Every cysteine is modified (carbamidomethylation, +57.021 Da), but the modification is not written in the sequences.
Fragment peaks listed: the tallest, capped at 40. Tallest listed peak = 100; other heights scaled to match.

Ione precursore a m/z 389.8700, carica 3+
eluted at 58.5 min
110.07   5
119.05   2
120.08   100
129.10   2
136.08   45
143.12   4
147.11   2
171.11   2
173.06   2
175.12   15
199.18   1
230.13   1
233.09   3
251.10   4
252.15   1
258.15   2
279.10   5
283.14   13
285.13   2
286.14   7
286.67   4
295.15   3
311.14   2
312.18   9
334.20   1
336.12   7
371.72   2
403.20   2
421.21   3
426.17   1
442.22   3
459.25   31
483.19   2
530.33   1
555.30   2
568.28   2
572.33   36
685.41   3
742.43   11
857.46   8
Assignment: FYDGIIFHR
ID confidence: 99%
Elemental formula: C57H78N14O13; Theoretical neutral mass: 1166.5873 Da; Precursor mass error: +0.8 ppm; Bonds covered: 7 of 8; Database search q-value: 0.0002; Residues whose order the peaks leave open: F1-Y2
Fragment assignments:
| m/z | ion |
|---|---|
| 110.07 | imm. H |
| 120.08 | imm. F |
| 136.08 | imm. Y |
| 143.12 | internal-GI-CO |
| 171.11 | internal-GI |
| 173.06 | internal-DG |
| 175.12 | y1 |
| 230.13 | y3++ |
| 251.10 | internal-YD-CO |
| 279.10 | internal-YD |
| 283.14 | a2 |
| 285.13 | internal-FH |
| 286.14 | internal-DGI |
| 286.67 | y4++ |
| 295.15 | y2-NH3 |
| 311.14 | b2 |
| 312.18 | y2 |
| 336.12 | internal-YDG |
| 371.72 | y6++ |
| 426.17 | b3 |
| 442.22 | y3-NH3 |
| 459.25 | y3 |
| 483.19 | b4 |
| 555.30 | y4-NH3 |
| 572.33 | y4 |
| 685.41 | y5 |
| 742.43 | y6 |
| 857.46 | y7 |

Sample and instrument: Digested with trypsin. For these measurements the instrument was Orbitrap Exploris 480 and fragmentation was done by HCD.